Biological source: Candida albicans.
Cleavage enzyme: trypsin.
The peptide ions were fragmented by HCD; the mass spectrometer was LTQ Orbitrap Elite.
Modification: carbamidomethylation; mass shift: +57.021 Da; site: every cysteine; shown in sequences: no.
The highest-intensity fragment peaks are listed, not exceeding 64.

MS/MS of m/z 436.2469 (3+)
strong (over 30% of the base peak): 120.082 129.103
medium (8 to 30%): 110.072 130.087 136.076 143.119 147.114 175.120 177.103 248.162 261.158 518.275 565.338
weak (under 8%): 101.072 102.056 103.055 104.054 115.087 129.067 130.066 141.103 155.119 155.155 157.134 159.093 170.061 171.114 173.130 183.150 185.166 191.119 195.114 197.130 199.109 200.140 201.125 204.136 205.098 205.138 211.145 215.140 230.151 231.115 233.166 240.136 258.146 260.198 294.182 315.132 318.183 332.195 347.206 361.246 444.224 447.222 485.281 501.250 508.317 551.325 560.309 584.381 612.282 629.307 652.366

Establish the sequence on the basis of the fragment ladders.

The precursor sits at m/z 436.2469 with charge 3+, so the neutral mass is 1305.719 Da.

For the y series, read from the C-terminus and start from water plus a proton (19.018):
y1 147.114: +128.096 = K
y2 248.162: +101.048 = T
y3 361.246: +113.084 = L/I
y4 508.317: +147.071 = F
y5 565.338: +57.021 = G
Going from the last y ion to the whole peptide (MH+): 741.39 = an open gap

b series, read from the N-terminus, beginning at a proton (1.007):
b? 444.224: +443.217 = an open gap
b? 501.250: +57.026 = G
b? 629.307: +128.057 = Q

The complement of y 565.338 lies 113.09 from b 629.307: L/I

Putting the steps together: <gap 443.217>GQLGFLTK. This is not a full sequence. L stands for leucine or isoleucine, which have the same mass.

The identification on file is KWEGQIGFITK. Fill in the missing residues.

443.217 Da is KWE, whose residues add up to 443.217.
Peptide mass: 1305.708 Da (calculated).

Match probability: 0.98
Peak identities:
m/z 120.08: imm F
m/z 129.10: y(1)-H2O
m/z 147.11: y(1)
m/z 248.16: y(2)
m/z 130.09: y(1)-NH3
m/z 565.34: y(5)
m/z 143.12: internal IG-CO
m/z 177.10: internal GF-CO
m/z 361.25: y(3)
m/z 102.06: imm E
m/z 101.07: imm Q
m/z 629.31: b(5)
m/z 197.13: internal IT-H2O
m/z 159.09: imm W
m/z 205.10: internal GF
m/z 171.11: internal IG
m/z 318.18: internal IGF
m/z 230.15: y(2)-H2O
m/z 215.14: internal IT
m/z 612.28: b(5)-NH3
m/z 501.25: b(4)
m/z 444.22: b(3)
m/z 508.32: y(4)
m/z 315.13: internal EGQ